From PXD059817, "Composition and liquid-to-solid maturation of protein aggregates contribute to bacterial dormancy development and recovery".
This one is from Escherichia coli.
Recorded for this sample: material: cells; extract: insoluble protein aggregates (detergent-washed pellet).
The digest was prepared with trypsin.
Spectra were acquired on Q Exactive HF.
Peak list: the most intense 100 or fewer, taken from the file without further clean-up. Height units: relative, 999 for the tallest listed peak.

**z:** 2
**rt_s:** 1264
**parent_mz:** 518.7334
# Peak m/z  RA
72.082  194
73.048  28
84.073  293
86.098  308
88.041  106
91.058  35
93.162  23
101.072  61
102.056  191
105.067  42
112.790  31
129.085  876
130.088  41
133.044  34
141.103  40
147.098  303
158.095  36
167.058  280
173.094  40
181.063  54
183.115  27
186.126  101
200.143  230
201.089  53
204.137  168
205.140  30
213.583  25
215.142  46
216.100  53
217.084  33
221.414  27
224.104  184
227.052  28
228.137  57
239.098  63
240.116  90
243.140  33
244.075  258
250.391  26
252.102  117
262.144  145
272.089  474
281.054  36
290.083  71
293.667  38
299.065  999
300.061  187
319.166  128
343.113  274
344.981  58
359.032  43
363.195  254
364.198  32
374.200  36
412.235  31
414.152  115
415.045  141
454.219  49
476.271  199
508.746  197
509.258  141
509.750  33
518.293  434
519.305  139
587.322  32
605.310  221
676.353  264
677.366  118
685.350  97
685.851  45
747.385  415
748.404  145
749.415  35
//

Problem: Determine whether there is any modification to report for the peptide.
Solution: Yes. Modification(s): carbamidomethylation on C2.

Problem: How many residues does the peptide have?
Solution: 9 residues long.

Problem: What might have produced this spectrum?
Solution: EC(+57.02)AAEITDK (prob. 99%)

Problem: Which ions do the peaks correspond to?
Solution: 262.14 is y2+, 363.20 is y3+, 476.27 is y4+, 605.31 is y5+, 676.35 is y6+, 747.39 is y7+, 374.20 is y7++, 454.22 is y8++, 290.08 is b2+, 343.11 is b3-H2O+, 414.15 is b4-H2O+, 102.06 is a1+, 86.10 is immonium L/I, 88.04 is immonium D, 133.04 is immonium C(cam), 364.20 is y3+ 13C